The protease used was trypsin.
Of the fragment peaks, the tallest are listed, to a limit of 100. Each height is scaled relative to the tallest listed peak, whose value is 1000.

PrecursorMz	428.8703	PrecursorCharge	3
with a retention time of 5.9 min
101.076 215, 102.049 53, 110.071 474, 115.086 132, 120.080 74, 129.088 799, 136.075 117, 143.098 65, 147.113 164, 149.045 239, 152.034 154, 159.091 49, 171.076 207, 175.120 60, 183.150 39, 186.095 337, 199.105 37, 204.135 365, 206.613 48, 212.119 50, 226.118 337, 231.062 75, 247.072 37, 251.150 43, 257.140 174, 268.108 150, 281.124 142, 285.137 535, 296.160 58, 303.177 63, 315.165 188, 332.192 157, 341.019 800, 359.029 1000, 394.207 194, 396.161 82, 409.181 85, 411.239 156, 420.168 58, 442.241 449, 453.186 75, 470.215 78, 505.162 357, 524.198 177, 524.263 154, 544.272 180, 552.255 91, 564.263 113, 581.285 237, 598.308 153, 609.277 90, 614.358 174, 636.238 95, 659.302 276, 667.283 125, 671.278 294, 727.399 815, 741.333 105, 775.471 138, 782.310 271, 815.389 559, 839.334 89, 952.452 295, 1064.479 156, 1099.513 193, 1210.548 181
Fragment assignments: 110.071 Imm-H; 120.080 Imm-F; 147.113 y1; 204.135 y2; 206.613 y4-NH3 2+; 315.165 y3-NH3; 332.192 y3; 409.181 int(HGVD); 411.239 y4-H2O; 420.168 b8-NH3 2+; 453.186 b4-NH3; 470.215 b4; 544.272 y5; 609.277 b6-NH3; 659.302 y6; 741.333 b7; 815.389 y8; 839.334 b8-NH3; 952.452 y9; 1099.513 y10; 1210.548 y11-NH3
Possible peptides:
* GQFHGVDDPQGK (0.99)
PTMs: none; Chemical formula: C55H81N17O19; Monoisotopic mass: 1283.5895 Da; Error: -0.3 ppm; Matched intensity: 28%; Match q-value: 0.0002; Measured neutral mass: 1283.589 Da; Residues the ladder does not order: G1-Q2, G5-V6, D8-P9